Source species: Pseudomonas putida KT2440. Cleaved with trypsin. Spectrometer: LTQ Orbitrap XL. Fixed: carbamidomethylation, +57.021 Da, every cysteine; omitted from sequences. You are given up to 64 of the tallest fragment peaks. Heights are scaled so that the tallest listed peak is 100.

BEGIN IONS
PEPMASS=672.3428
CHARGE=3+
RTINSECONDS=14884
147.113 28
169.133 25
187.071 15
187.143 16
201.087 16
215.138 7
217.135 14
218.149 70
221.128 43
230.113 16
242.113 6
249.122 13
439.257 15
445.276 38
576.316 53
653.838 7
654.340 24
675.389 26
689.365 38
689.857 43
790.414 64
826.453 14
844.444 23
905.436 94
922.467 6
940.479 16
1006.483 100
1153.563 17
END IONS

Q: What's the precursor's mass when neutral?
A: 2014.007 Da, from (m/z − 1.00728) × 3.

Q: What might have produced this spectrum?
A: QTLLFSATFTDDVMNLAK (0.99)

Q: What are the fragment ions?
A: 147.11 y1 | 187.14 internal-TL-CO | 215.14 internal-TL | 218.15 y2 | 221.13 internal-TF-CO | 230.11 b2 | 249.12 internal-TF | 439.26 b4-NH3 | 445.28 y4 | 576.32 y5 | 675.39 y6 | 790.41 y7 | 905.44 y8 | 1006.48 y9 | 1153.56 y10

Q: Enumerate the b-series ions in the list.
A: b2.